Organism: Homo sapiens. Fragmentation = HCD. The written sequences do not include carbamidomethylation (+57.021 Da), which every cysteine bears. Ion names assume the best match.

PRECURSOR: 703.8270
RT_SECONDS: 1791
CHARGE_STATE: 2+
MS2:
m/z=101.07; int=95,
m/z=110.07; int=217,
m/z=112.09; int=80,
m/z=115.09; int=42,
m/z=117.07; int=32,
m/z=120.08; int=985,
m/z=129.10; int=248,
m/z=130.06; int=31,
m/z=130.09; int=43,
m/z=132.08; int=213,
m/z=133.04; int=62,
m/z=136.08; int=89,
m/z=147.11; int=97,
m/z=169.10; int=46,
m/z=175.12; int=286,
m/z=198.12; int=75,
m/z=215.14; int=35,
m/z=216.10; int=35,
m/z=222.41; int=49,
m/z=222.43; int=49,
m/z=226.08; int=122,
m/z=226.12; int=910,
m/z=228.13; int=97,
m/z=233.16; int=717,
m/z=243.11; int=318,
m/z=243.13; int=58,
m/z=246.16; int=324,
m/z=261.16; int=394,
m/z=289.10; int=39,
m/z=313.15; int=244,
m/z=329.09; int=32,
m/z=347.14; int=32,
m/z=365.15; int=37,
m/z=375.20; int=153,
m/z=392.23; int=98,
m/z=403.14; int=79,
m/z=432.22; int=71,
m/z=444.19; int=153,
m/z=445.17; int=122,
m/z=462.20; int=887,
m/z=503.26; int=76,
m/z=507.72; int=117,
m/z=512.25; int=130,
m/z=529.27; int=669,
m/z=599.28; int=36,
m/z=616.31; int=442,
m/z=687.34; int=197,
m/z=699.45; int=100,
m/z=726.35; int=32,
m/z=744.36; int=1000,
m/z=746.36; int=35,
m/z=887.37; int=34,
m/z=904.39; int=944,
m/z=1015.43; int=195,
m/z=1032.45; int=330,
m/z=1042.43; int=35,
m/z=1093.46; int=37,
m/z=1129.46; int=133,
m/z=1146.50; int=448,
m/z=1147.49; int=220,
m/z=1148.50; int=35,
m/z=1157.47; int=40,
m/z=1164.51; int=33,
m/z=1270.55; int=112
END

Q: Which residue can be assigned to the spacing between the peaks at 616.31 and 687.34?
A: Taking the difference yields 71.03, in agreement with alanine (A), residue mass 71.04.

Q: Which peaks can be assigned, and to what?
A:
imm(Q): 101.07
imm(R-NH3): 112.09
imm(F): 120.08
imm(C(cam)): 133.04
y1: 175.12
int GAS: 216.10
int LN: 228.13
a2: 233.16
int NQ: 243.11
y2: 246.16
b2: 261.16
int QC: 289.10
int GASP: 313.15
b3: 375.20
int NQC: 403.14
y4: 432.22
y9-NH3++: 444.19
b4: 503.26
y10-H2O++: 507.72
y5-NH3: 512.25
y5: 529.27
y6-NH3: 599.28
y6: 616.31
y7: 687.34
y8-H2O: 726.35
y8: 744.36
y9-NH3: 887.37
y9: 904.39
b10-NH3: 1015.43
b10: 1032.45
y11-NH3: 1129.46
y11: 1146.50

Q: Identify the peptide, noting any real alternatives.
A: FLNQCGASPGEAR (prob. 99%)

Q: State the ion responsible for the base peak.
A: At m/z 744.36: y8, corresponding to the last 8 residues (GASPGEAR), charge 1+.

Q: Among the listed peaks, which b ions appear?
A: b2, b3, b4 and b10.

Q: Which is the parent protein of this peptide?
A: N-acetylglutamate synthase, mitochondrial (NAGS, Q8N159), residues 109 to 121.

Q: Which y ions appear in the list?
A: y1, y2, y4, y5, y6, y7, y8, y9 and y11.